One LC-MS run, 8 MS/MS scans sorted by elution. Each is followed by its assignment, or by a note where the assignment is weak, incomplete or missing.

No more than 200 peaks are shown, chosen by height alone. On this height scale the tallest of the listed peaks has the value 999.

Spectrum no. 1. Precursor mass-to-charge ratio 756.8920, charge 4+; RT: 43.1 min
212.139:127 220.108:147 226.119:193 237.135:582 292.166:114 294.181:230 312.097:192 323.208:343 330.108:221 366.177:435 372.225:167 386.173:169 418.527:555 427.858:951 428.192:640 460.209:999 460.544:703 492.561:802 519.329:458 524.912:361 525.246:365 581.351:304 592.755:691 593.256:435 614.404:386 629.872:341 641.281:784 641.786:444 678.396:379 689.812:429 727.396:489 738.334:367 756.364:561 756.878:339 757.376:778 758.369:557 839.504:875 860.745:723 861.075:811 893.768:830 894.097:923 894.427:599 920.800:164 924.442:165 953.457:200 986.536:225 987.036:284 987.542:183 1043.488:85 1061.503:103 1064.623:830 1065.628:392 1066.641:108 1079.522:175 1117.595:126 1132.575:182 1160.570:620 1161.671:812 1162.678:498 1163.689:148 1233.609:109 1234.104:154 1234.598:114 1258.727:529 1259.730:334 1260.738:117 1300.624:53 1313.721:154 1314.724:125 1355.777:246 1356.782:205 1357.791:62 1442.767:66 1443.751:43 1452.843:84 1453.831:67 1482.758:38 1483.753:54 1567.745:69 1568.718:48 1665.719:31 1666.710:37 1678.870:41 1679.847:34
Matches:
1. VISHDRDS[+79.9663]PPPPPPPPPPPQPQPTLKR, 75%
2. VIS[+79.9663]HDRDSPPPPPPPPPPPQPQPTLKR, 10%
Positional isomers that this scan does not fully resolve.
What each peak is (first sequence):
* 460.209 = b12^3
* 427.858 = b11^3
* 839.504 = y7
* 1064.623 = y9
* 1161.671 = y10
* 492.561 = b13^3
* 641.281 = b11^2
* 460.544 = b12^3 13C
* 592.755 = b10^2
* 428.192 = b11^3 13C
* 1258.727 = y11
* 1162.678 = y10 13C
* 641.786 = b11^2 13C
* 593.256 = b10^2 13C
* 689.812 = b12^2
* 1065.628 = y9 13C
* 614.404 = y5
* 678.396 = y12^2
* 738.334 = b13^2
* 525.246 = b14^3 13C
* 524.912 = b14^3
* 629.872 = y11^2
* 1259.730 = y11 13C
* 581.351 = y10^2
* 1355.777 = y12
* 1356.782 = y12 13C
* 226.119 = int(PQ)
* 1163.689 = y10 13C2
* 1260.738 = y11 13C2
* 292.166 = int(PPP)
* 1066.641 = y9 13C2
* 1452.843 = y13
* 1357.791 = y12 13C2

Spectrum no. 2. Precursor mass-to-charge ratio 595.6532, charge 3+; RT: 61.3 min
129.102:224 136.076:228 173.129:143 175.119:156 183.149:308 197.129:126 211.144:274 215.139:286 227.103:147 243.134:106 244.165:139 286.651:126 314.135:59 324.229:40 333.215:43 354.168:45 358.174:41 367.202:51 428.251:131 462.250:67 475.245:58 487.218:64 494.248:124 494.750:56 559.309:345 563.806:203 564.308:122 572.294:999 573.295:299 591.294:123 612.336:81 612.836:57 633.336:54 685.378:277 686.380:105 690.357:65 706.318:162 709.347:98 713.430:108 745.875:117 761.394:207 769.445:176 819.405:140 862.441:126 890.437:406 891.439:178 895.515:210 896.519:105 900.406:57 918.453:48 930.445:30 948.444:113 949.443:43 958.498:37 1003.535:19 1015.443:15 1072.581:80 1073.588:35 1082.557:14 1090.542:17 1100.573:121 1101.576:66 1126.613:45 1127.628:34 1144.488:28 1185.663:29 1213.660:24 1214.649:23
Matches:
1. FER[+14.0157]SVGAEPLLPWNR, 75%
2. FE[+14.0157]RSVGAEPLLPWNR, 15%
Positional isomers that this scan does not fully resolve.
What each peak is (first sequence):
* 572.294 = y4
* 890.437 = b8
* 573.295 = y4 13C
* 685.378 = y5
* 895.515 = y7
* 761.394 = b7
* 891.439 = b8 13C
* 175.119 = y1
* 862.441 = a8
* 286.651 = y4^2
* 494.248 = b9^2
* 1100.573 = b10
* 686.380 = y5 13C
* 896.519 = y7 13C
* 1072.581 = a10
* 1101.576 = b10 13C
* 690.357 = b6
* 475.245 = y3
* 494.750 = b9^2 13C
* 633.336 = b5
* 324.229 = int(PLL)
* 1073.588 = a10 13C
* 1185.663 = a11
* 1213.660 = b11
* 1082.557 = b10-H2O

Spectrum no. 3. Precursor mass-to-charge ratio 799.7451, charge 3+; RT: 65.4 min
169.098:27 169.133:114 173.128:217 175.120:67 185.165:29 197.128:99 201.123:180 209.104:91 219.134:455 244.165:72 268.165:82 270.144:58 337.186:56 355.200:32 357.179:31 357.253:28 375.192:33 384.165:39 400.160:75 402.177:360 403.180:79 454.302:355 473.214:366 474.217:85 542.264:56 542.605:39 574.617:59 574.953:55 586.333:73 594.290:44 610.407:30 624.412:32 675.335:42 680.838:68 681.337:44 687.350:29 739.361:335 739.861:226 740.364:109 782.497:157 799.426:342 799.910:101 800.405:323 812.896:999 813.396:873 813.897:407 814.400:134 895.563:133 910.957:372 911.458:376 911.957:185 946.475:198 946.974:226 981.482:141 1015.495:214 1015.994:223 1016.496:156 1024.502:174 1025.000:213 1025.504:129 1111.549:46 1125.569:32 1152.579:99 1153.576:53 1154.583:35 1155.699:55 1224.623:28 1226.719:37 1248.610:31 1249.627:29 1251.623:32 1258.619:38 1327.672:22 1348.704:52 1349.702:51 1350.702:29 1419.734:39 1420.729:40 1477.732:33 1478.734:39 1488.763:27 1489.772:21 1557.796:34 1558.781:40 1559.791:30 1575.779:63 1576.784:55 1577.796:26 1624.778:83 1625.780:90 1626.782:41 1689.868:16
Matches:
1. TYHAPAQQLTHTQFPVASSISL, 90%
Monoisotopic mass: 2396.2125 Da; Residues whose order the peaks leave open: T1-H3, P5-T10, P15-V16, S18-I20, S21-L22
What each peak is:
* 812.896 = b14^2
* 813.396 = b14^2 13C
* 219.134 = y2
* 813.897 = b14^2 13C2
* 911.458 = b16^2 13C
* 910.957 = b16^2
* 473.214 = b4
* 402.177 = b3
* 739.361 = b13^2
* 739.861 = b13^2 13C
* 946.974 = b17^2 13C
* 1025.000 = b19-H2O^2 13C
* 946.475 = b17^2
* 911.957 = b16^2 13C2
* 201.123 = y2-H2O
* 1024.502 = b19-H2O^2
* 981.482 = b18-NH3^2
* 814.400 = b14^2 13C3
* 1025.504 = b19-H2O^2 13C2
* 169.133 = int(PV-CO)
* 740.364 = b13^2 13C2
* 197.128 = int(PV)
* 209.104 = int(HA)
* 1625.780 = b14 13C
* 474.217 = b4 13C
* 1624.778 = b14
* 268.165 = int(PVA)
* 403.180 = b3 13C
* 1111.549 = b10
* 675.335 = b12^2
* 1626.782 = b14 13C2
* 384.165 = b3-H2O
* 355.200 = int(PVAS)
* 1248.610 = b11
* 169.098 = int(AP)

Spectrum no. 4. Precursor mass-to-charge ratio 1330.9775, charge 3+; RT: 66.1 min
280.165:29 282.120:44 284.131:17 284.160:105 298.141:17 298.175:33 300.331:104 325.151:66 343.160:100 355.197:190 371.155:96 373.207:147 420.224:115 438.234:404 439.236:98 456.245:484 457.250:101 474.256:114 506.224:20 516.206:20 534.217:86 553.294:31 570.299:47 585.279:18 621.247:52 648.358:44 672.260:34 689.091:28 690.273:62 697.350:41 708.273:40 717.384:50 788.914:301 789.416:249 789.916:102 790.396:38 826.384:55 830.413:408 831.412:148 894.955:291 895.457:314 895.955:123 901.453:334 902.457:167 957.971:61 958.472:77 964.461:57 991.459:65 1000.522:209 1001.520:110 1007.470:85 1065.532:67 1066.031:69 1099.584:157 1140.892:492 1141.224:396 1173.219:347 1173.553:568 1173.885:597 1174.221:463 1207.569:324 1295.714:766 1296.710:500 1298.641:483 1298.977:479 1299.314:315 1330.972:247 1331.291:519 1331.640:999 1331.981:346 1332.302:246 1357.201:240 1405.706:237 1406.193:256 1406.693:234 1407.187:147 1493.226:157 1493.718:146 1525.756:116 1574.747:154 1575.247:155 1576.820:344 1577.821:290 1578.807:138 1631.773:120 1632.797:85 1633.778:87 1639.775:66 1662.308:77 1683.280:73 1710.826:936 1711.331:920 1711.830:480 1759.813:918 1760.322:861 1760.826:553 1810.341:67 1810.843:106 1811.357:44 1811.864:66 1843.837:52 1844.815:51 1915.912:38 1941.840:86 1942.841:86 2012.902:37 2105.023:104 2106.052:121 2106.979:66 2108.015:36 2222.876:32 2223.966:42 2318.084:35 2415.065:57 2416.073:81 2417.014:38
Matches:
1. ASLTTPGSEYSSPSVISVSKGS[+79.9663]PDGSHPVVVAPYSGGPPR, 85%
Monoisotopic mass: 3989.9048 Da; Residues whose order the peaks leave open: A1-T4, G7-Y10, P13-I16, S17-K20, G21-S22, P23-D24, G25-H27, P28-V29, P33-Y34, S35-R40
What each peak is:
* 1710.826 = y34^2
* 1711.331 = y34^2 13C
* 1295.714 = y13
* 1296.710 = y13 13C
* 456.245 = b5-H2O
* 1711.830 = y34^2 13C2
* 830.413 = y8
* 1576.820 = y16
* 901.453 = y9
* 1207.569 = y24^2
* 895.457 = y18^2 13C
* 788.914 = y16^2
* 894.955 = y18^2
* 1577.821 = y16 13C
* 789.416 = y16^2 13C
* 1330.972 = p^3
* 1405.706 = y28^2
* 1000.522 = y10
* 355.197 = b4-H2O
* 902.457 = y9 13C
* 1099.584 = y11
* 831.412 = y8 13C
* 373.207 = b4
* 895.955 = y18^2 13C2
* 474.256 = b5
* 1001.520 = y10 13C
* 284.160 = int(PSV)
* 2105.023 = b22-H3PO4
* 789.916 = y16^2 13C2
* 457.250 = b5-H2O 13C
* 343.160 = int(TPGS)
* 371.155 = int(PGSE)
* 534.217 = int(PGSEY)
* 1007.470 = b10
* 2416.073 = b24 13C
* 1662.308 = b34-H3PO4^2
* 958.472 = y20-H3PO4^2 13C
* 1066.031 = y22-H3PO4^2 13C
* 1065.532 = y22-H3PO4^2
* 957.971 = y20-H3PO4^2
* 2415.065 = b24
* 826.384 = b9-H2O
* 621.247 = int(PGSEYS)
* 570.299 = y6
* 282.120 = int(GSH)
* 648.358 = y13^2
* 697.350 = b8-H2O
* 2012.902 = y20
* 553.294 = b6-H2O

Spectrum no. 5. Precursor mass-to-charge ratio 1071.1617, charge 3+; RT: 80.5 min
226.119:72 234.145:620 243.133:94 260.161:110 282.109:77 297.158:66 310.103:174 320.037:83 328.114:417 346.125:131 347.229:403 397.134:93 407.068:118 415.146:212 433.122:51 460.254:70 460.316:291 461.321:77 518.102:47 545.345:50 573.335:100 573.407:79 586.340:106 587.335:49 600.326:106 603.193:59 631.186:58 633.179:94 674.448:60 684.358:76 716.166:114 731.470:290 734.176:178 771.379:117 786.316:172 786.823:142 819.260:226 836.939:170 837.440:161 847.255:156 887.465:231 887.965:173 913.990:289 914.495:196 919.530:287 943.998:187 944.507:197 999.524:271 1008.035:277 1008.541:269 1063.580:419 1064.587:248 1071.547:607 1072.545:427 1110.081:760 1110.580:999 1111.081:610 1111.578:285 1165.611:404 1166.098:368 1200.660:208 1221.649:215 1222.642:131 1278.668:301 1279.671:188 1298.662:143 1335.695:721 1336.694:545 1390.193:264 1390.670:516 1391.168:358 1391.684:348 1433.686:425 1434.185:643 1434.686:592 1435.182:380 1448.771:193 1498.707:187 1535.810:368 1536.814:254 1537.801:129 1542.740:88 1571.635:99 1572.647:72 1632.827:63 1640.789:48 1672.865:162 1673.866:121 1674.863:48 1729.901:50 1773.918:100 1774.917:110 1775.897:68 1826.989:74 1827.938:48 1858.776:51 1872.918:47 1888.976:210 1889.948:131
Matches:
1. ESES[-18.0106]CDCLQGFQLTH[+15.9949]SLGGGTGSGMGTLLISK, 40%
What each peak is:
* 1335.695 = y15
* 1434.185 = y29^2 13C
* 234.145 = y2
* 1434.686 = y29^2 13C2
* 1336.694 = y15 13C
* 1390.670 = y28-NH3^2
* 1433.686 = y29^2
* 1063.580 = y11
* 328.114 = b3-H2O
* 347.229 = y3
* 1435.182 = y29^2 13C3
* 1535.810 = y17
* 1391.168 = y28-NH3^2 13C
* 1278.668 = y14
* 460.316 = y4
* 731.470 = y7
* 919.530 = y9
* 1536.814 = y17 13C
* 1064.587 = y11 13C
* 1221.649 = y13
* 415.146 = b4
* 1448.771 = y16
* 1279.671 = y14 13C
* 1222.642 = y13 13C
* 346.125 = b3
* 633.179 = b6
* 397.134 = b4-H2O
* 461.321 = y4 13C
* 674.448 = y6
* 1858.776 = b17-H2O

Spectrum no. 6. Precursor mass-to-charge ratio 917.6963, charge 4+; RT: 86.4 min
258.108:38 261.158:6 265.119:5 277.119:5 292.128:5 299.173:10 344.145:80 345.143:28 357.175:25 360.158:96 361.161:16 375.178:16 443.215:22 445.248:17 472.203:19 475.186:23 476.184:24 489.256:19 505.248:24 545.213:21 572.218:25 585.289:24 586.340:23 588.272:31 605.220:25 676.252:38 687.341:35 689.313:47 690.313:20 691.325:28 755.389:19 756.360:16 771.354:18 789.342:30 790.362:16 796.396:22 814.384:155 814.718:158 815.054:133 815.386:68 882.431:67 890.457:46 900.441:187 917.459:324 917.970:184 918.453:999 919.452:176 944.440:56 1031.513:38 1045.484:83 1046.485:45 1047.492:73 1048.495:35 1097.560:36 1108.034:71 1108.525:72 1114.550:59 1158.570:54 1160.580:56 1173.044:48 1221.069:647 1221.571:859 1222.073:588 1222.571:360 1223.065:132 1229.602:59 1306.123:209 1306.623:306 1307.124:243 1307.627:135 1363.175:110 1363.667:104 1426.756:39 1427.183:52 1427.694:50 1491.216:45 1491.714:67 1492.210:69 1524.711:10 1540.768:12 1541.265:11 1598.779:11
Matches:
1. LMDLDVEQLGIPEQE[-18.0106]YSCVIKM[+15.9949]PSGEFARICR, 10%
2. LMDLDVEQLGIPEQEYSCVIKM[+15.9949]PSGE[-18.0106]FARICR, 10%
3. LMDLDVEQLGIPEQEYS[-18.0106]CVIKM[+15.9949]PSGEFARICR, 10%
4. LMDLDVEQLGIPEQEYSCVIKM[+15.9949]PS[-18.0106]GEFARICR, 5%
Positional isomers that this scan does not fully resolve.
What each peak is (first sequence):
* 1221.571 = y21^2 13C
* 1221.069 = y21^2
* 1222.073 = y21^2 13C2
* 1222.571 = y21^2 13C3
* 1306.623 = y23^2 13C
* 1307.124 = y23^2 13C2
* 1306.123 = y23^2
* 814.718 = y21^3 13C
* 814.384 = y21^3
* 1307.627 = y23^2 13C3
* 815.054 = y21^3 13C2
* 360.158 = b3
* 344.145 = int(DLD)
* 1108.034 = y19^2
* 1492.210 = y26^2 13C2
* 815.386 = y21^3 13C3
* 1491.714 = y26^2 13C
* 1114.550 = b10
* 944.440 = b8
* 1491.216 = y26^2
* 258.108 = int(EQ)
* 687.341 = b6
* 588.272 = b5
* 357.175 = int(VEQ)
* 475.186 = int(MDLD)
* 443.215 = int(DLDV)
* 472.203 = int(DVEQ)
* 361.161 = b3 13C
* 1540.768 = y27^2
* 1541.265 = y27^2 13C
* 299.173 = int(QLG)
* 277.119 = int(EF)

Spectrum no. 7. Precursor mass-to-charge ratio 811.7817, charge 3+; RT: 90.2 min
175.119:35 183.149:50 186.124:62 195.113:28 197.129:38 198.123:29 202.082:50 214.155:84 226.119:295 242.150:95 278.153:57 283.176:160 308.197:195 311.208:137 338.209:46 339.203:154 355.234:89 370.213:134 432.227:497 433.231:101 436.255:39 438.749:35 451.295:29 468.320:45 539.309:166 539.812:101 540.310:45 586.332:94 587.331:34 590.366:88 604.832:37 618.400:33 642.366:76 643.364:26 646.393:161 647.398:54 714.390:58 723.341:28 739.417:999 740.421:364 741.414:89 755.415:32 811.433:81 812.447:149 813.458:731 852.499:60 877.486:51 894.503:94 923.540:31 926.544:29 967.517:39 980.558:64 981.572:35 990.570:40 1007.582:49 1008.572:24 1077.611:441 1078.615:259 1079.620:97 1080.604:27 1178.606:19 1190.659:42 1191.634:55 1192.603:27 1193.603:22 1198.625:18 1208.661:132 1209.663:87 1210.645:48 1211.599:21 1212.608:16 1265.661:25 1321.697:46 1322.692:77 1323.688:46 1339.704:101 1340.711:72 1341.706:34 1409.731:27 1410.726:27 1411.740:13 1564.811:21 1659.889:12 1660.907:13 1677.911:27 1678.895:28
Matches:
1. QILLGPNTGLSGGM[+15.9949]PGALPPLPGKM picked at isotope +1, 85%
Monoisotopic mass: 2431.2967 Da; Residues whose order the peaks leave open: Q1-I2, G5-G9, S11-G13, P20-L21, P22-G23, K24-M25
What each peak is:
* 739.417 = y7
* 432.227 = y4
* 1077.611 = y11
* 740.421 = y7 13C
* 226.119 = int(PGA)
* 1078.615 = y11 13C
* 308.197 = int(LPP)
* 539.309 = y11^2
* 283.176 = int(PGK)
* 339.203 = int(PGAL)
* 370.213 = y7^2
* 1208.661 = b13
* 539.812 = y11^2 13C
* 433.231 = y4 13C
* 1079.620 = y11 13C2
* 242.150 = b2
* 894.503 = b9
* 355.234 = b3
* 590.366 = int(PPLPGK)
* 1209.663 = b13 13C
* 214.155 = a2
* 642.366 = y6
* 980.558 = y10
* 186.124 = int(GK)
* 852.499 = y8
* 278.153 = y2
* 1191.634 = b13-NH3
* 877.486 = b9-NH3
* 202.082 = int(SGG)
* 1007.582 = b10
* 338.209 = b3-NH3
* 468.320 = b4
* 540.310 = y11^2 13C2
* 1190.659 = b13-H2O
* 990.570 = b10-NH3
* 436.255 = int(PGALP)
* 923.540 = y9
* 451.295 = b4-NH3
* 195.113 = int(PP)
* 643.364 = y6 13C

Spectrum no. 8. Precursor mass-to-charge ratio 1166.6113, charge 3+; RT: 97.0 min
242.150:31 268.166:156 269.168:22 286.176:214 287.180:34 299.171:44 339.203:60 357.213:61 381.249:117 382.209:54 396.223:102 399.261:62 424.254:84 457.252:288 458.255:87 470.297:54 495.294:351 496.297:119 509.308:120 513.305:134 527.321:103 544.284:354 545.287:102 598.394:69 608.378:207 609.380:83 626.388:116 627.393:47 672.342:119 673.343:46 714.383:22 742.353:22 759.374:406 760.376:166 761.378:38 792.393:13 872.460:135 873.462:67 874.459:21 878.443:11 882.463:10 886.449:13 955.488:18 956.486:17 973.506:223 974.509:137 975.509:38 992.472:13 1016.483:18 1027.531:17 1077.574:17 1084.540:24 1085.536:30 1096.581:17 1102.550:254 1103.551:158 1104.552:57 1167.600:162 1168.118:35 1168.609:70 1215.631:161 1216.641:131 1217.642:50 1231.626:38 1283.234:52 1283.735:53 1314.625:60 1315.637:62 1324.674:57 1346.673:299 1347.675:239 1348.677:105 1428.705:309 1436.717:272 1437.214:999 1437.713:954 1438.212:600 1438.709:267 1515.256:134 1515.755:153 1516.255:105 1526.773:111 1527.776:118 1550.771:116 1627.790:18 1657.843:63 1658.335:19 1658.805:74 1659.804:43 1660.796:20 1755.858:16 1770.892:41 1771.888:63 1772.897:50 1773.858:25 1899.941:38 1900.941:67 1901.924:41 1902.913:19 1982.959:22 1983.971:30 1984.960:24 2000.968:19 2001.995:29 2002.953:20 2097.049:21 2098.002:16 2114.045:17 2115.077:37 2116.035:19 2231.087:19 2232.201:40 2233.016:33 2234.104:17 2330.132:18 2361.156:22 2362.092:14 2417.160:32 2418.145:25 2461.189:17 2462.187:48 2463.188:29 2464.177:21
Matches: unknown

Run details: In terms of species, the sample is from Mus musculus. Conditions of this sample: material: nuclear extract; extract: GFP-trap immunoprecipitate. The protease here was trypsin. Spectra from Q Exactive HF-X, fragmentation method HCD.